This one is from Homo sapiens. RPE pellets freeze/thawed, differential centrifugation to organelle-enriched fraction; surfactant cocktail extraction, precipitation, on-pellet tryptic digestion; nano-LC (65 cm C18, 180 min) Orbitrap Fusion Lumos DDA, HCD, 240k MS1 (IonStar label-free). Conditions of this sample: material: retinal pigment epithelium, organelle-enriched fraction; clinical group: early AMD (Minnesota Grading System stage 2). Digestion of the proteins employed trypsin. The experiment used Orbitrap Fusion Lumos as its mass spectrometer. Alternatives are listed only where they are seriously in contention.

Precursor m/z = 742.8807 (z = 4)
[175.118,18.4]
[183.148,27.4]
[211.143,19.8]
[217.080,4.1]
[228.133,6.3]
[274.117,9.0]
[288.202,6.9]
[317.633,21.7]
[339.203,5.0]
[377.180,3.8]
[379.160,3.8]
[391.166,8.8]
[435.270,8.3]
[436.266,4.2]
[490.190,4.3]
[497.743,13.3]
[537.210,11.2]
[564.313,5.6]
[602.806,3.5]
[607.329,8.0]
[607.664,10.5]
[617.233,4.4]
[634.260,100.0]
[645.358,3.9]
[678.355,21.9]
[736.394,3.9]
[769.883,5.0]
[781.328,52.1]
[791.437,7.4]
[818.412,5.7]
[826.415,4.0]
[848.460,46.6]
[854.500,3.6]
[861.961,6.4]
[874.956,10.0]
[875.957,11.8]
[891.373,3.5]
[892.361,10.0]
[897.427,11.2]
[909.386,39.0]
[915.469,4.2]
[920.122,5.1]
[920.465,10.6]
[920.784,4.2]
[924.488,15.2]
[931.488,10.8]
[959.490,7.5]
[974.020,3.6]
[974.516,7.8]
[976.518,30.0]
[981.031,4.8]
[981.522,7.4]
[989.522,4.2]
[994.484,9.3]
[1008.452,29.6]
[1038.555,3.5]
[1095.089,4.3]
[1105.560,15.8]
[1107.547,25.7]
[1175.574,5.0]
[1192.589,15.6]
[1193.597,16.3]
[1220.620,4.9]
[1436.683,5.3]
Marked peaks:
175.118	y1
377.180	y3
537.210	y4
634.260	y5
317.633	y5++
781.328	y6
391.166	y6++
909.386	y7
1008.452	y8
1220.620	y10
1436.683	y12
826.415	y14++
920.122	y24+++
211.143	b2
1107.547	b10
602.806	b11++
874.956	b16++
931.488	b17++
981.031	b18++
617.233	y5-NH3
891.373	y7-H2O
892.361	y7-NH3
974.516	b9-H2O
183.148	a2
217.080	SE internal
228.133	VQ internal
339.203	PLQ internal
Candidate sequences:
- IPPLQADKEDPISKSEIVVQFPC(+57.02)SDR (prob. 99%)
Modifications: carbamidomethylation on C23
Formula: C130H210N34O43S
Share of listed intensity explained: 56%
Bond coverage: 14 of 25
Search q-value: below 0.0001
Precursor neutral mass: 2967.494 Da
Probable co-eluting peptide: GSFSEQGINEFLR, charge 2, m/z 742.36; its peaks: y2 288.202, b4 379.160, y3 435.270, y4 564.313, y5 678.355, y6 791.437, y7 848.460, y8 976.518, y9 1105.560, y10 1192.589